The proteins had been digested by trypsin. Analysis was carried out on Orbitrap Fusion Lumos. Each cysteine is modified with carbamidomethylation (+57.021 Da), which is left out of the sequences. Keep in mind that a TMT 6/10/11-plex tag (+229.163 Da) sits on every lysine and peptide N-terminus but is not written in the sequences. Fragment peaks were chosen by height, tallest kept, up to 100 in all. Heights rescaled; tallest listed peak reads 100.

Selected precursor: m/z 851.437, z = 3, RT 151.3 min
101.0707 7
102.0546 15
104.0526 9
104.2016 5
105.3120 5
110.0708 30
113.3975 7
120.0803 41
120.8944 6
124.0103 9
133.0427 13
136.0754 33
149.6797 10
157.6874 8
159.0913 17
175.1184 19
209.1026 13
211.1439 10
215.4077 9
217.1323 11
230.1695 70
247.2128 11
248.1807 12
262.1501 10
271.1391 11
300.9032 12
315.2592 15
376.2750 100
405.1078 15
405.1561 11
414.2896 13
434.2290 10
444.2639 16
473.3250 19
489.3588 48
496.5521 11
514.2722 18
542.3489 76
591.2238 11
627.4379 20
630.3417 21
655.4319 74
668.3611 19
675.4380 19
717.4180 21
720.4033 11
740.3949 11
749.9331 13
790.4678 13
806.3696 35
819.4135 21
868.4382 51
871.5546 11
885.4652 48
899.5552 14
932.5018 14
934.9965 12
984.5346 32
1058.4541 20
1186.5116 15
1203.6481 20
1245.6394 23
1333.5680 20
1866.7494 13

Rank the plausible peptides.
IAQIPFCGEIDCEDWIK 0.99

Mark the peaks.
376.2750 [y1 +K], 489.3588 [y2 +I], 675.4380 [y3 +W], 790.4678 [y4 +D], 414.2896 [b2 +IA], 542.3489 [b3 +Q], 655.4319 [b4 +I], 899.5552 [b6 +PF], 1245.6394 [b9 +CGE], 315.2592 [a1], 627.4379 [a4], 871.5546 [a6], 405.1078 [internal DCE], 405.1561 [internal PFC], 591.2238 [internal PFCGE], 101.0707 [imm Q], 102.0546 [imm E], 120.0803 [imm F], 133.0427 [imm C(cam)], 159.0913 [imm W], 230.1695 [intact tag]

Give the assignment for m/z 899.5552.
At m/z 899.5552 the ion is b6, which denotes the first 6 residues (IAQIPF), charge 1+.